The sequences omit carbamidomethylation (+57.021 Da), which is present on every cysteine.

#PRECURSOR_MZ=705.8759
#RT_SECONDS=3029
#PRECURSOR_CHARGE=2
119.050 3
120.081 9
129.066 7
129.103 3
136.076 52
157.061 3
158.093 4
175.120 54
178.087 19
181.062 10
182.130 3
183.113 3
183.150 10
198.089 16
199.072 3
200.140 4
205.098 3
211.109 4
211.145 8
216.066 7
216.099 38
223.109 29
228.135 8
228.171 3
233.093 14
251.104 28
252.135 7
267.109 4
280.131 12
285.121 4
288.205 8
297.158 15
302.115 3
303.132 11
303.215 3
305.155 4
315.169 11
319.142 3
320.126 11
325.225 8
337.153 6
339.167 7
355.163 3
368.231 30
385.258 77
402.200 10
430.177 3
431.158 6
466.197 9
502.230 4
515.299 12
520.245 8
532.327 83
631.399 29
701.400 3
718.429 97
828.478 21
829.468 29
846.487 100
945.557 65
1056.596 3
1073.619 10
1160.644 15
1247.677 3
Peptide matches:
  YSSQVQSVFPLR (prob. 99%)
Theoretical neutral mass: 1409.7303 Da
Precursor error: +4.9 ppm
Share of listed intensity explained: 86%
From protein: Matrilin-4 (MATN4, O95460)
Taxon: Homo sapiens
Measured neutral mass: 1409.737 Da
What each peak is:
immonium F 120.081
immonium Y 136.076
y1-17 158.093
y1 175.120
PL-28 internal 183.150
SQ-18 internal 198.089
QV-28 internal 200.140
PL internal 211.145
SQ internal 216.099
a2 223.109
QV internal 228.135
b2-18 233.093
b2 251.104
SSQ-18 internal 285.121
y2 288.205
SQV-18 internal 297.158
SSQ internal 303.132
SQV internal 315.169
b3-18 320.126
y3-17 368.231
y3 385.258
SSQV internal 402.200
b4 466.197
y4-17 515.299
y4 532.327
y5 631.399
y6-17 701.400
y6 718.429
y7-18 828.478
y7-17 829.468
y7 846.487
y8 945.557
y9-17 1056.596
y9 1073.619
y10 1160.644
y11 1247.677

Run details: Biological source: Homo sapiens. Which fragmentation method? HCD.